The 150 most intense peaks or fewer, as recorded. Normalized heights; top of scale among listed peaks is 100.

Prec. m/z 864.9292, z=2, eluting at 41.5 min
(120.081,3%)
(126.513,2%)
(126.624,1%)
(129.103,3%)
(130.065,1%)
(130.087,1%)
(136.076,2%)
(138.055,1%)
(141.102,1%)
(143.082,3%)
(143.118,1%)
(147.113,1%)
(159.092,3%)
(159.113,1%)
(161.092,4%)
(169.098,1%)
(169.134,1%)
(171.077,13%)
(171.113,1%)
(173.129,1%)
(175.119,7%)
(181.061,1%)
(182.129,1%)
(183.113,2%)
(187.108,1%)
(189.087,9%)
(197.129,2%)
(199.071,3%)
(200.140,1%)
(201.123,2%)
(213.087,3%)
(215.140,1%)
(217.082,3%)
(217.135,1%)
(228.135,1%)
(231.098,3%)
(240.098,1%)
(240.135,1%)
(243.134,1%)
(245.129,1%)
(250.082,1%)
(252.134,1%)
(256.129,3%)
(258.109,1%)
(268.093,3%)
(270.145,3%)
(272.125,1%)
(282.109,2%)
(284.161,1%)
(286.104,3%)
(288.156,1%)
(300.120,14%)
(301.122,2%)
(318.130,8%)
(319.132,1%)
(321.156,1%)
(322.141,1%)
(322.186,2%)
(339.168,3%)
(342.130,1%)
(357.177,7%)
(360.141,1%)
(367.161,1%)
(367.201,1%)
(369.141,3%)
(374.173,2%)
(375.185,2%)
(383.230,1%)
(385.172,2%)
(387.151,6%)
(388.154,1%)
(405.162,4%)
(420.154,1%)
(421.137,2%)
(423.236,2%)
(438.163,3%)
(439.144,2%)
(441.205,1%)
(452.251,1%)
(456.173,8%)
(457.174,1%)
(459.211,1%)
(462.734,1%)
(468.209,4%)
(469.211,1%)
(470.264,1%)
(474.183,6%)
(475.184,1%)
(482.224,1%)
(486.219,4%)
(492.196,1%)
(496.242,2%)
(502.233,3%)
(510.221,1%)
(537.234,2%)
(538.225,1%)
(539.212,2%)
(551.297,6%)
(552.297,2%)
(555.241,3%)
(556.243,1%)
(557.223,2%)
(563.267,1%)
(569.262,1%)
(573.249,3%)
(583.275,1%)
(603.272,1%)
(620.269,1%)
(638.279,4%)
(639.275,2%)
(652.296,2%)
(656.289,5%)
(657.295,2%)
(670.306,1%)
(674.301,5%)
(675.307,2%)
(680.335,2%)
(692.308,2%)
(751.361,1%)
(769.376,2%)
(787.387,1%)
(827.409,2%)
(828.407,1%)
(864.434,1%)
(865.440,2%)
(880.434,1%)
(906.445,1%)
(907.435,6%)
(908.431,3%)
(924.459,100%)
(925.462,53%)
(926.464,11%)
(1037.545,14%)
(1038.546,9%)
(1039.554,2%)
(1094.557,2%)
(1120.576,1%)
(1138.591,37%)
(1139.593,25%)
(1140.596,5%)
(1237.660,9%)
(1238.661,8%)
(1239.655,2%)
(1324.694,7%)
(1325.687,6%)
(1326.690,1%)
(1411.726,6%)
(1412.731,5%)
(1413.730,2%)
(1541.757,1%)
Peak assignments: y1 +R 175.119, y2 +F 322.186, y3 +T 423.236, y4 +Q 551.297, y5 +E 680.335, y6 +F 827.409, y7 +P 924.459, y7^2 462.734, y8 +I 1037.545, y9 +T 1138.591, y10 +V 1237.660, y11 +S 1324.694, y12 +S 1411.726, b2 +ST 189.087, b3 +E 318.130, b4 +S 405.162, b5 +S 492.196, b7 +VT 692.308, y7-H2O 906.445, y7-NH3 907.435, y9-H2O 1120.576, b2-H2O 171.077, b3-H2O 300.120, b4-H2O 387.151, b5-H2O 474.183, b6-H2O 573.249, b7-H2O 674.301, b8-H2O 787.387, a2 161.092, int SV-CO 159.113, int SV-H2O 169.098, int VT-CO 173.129, int VT-H2O 183.113, int SV 187.108, int TI-H2O 197.129, int ES-H2O 199.071, int VT 201.123, int TE-H2O 213.087, int TI 215.140, int ES 217.082, int PF-CO 217.135, int TE 231.098, int EQ-H2O 240.098, int PF 245.129, int EQ 258.109, int SVT-H2O 270.145, int SVT 288.156, int PFE 374.173, int PFEQ 502.233, immonium F 120.081, b3-H2O 13C 301.122, b3 13C 319.132, b4-H2O 13C 388.154, b5-H2O 13C 475.184, y4 13C 552.297, b7-H2O 13C 675.307, y6 13C 828.407, y7-NH3 13C 908.431, y7 13C 925.462, y7 13C2 926.464, y8 13C 1038.546, y8 13C2 1039.554, y9 13C 1139.593, y9 13C2 1140.596, y10 13C 1238.661, y10 13C2 1239.655, y11 13C 1325.687, y11 13C2 1326.690, y12 13C 1412.731, y12 13C2 1413.730
Plausible peptides: {"STESSVTIPFEQTFR": "99%"}
Modified residues: none
Formula: C76H117N19O27
Calculated mass: 1727.8366 Da
Backbone bonds with an ion: 13 of 14
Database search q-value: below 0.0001

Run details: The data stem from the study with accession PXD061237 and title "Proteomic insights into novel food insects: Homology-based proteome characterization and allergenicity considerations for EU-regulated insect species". Recorded for this sample: material: dried whole insect powder. The protein sample was treated with trypsin for digestion. The mass spectrometer used for acquisition was Q Exactive HF.